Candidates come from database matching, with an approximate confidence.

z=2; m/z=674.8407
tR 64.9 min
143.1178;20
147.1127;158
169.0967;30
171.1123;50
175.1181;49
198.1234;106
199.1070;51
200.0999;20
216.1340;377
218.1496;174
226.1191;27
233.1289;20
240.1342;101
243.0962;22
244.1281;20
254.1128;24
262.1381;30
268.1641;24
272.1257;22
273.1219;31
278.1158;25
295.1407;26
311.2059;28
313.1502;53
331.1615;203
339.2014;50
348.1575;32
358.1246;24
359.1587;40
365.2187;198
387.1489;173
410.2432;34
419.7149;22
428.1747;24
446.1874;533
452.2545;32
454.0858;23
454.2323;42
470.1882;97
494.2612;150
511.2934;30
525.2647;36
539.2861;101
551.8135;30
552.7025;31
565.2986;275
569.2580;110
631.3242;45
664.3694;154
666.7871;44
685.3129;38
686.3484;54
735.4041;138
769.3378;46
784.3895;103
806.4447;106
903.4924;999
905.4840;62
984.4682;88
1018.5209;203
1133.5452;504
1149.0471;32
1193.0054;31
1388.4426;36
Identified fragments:
143.12	internal AV-28
147.11	y1
169.10	internal PA
171.11	internal AV
198.12	b2-18
199.11	b2-17
216.13	b2
218.15	y2
240.13	internal PAA
244.13	internal KD
313.15	b3-18
331.16	b3
339.20	internal PAAV
348.16	internal AEF
359.16	internal KDD
365.22	y3
410.24	internal PAAVA
428.17	b4-18
446.19	b4
452.25	y9(2+)
494.26	y4
539.29	internal PAAVAE
565.30	y5
631.32	y12(2+)
664.37	y6
685.31	b7
735.40	y7
784.39	b8
806.44	y8
903.49	y9
984.47	b10
1018.52	y10
1133.55	y11
Likeliest peptide: SKDDPAAVAEFAK 99%
Chemical formula: C59H93N15O21
Calculated monoisotopic mass: 1347.6670 Da
Explained intensity: 80%
Backbone bonds with an ion: 12 of 12
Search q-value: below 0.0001
From protein: Cytochrome c domain-containing protein (Bd0284, Q6MR17)
Protein positions: 163-175
Taxon: Bdellovibrio bacteriovorus
Precursor neutral mass: 1347.667 Da

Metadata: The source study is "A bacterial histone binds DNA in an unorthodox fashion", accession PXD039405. Recorded for this sample: organism: Bdellovibrio bacteriovorus; material: cells; extract: whole cell extract; method: Q Exactive, HCD, 120 min gradient. The digestion used trypsin. Fragmentation technique: HCD.